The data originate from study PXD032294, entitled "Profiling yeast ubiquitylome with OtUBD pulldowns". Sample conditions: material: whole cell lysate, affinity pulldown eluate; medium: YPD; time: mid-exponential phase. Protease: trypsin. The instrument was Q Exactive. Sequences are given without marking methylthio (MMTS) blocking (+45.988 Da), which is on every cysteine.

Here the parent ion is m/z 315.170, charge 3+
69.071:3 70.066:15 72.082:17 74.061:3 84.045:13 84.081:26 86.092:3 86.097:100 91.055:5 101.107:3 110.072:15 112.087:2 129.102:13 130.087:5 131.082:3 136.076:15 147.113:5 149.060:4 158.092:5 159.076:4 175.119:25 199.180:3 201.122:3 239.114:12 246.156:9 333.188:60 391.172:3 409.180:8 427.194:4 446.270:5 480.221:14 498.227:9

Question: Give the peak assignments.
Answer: y1 +R 175.119 | y2 +A 246.156 | y3 +S 333.188 | y4 +I 446.270 | b2 +TH 239.114 | b4 +ST 427.194 | b5 +A 498.227 | y1-NH3 158.092 | b4-H2O 409.180 | b5-H2O 480.221 | a1 74.061 | internal SA-CO 131.082 | internal SA 159.076 | internal IS 201.122 | Imm-L/I 86.097 | Imm-H 110.072 | Imm-R-NH3 112.087

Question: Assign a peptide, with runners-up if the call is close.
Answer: THSTAISAR
Conf.: 99%

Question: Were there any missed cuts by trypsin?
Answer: No.

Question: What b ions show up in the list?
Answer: b2, b4 and b5.